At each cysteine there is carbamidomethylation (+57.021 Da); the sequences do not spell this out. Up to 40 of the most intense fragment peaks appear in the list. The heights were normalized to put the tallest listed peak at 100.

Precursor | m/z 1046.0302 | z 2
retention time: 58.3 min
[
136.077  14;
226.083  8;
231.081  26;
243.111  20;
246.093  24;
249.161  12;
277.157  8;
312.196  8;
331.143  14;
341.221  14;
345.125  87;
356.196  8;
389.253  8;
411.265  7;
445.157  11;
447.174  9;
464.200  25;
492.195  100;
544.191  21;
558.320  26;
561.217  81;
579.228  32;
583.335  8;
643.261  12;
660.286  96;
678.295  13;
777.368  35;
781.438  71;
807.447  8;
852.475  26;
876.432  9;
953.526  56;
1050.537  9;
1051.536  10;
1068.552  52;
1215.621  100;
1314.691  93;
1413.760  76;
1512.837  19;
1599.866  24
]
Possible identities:
#1 [Acetyl]-GMNFSVVVFDTAPTGHTLR - 99%
Molecular formula: C93H143N25O28S
Monoisotopic mass: 2090.0255 Da
Share of listed intensity explained: 84%
Backbone bonds with an ion: 13 of 18
From protein: ATPase GET3 (GET3, O43681)
Protein positions: 157-175
Residues whose order the peaks leave open: G1-M2, P13-T14, G15-H16, T17-R19
Fragment annotation: 1215.621 [y11] | 492.195 [b4] | 660.286 [b6-H2O] | 1314.691 [y12] | 345.125 [b3] | 561.217 [b5-H2O] | 1413.760 [y13] | 781.438 [y7] | 953.526 [y9] | 1068.552 [y10] | 777.368 [b7] | 579.228 [b5] | 852.475 [y8] | 231.081 [b2] | 464.200 [a4] | 246.093 [internal MN] | 1599.866 [y15] | 1512.837 [y14] | 678.295 [b6] | 1051.536 [y10-H2O 13C] | 876.432 [b8] | 1050.537 [y10-H2O] | 583.335 [y5] | 389.253 [y3]

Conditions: Biological source: Homo sapiens. Digested with trypsin. The spectra were recorded with HCD fragmentation.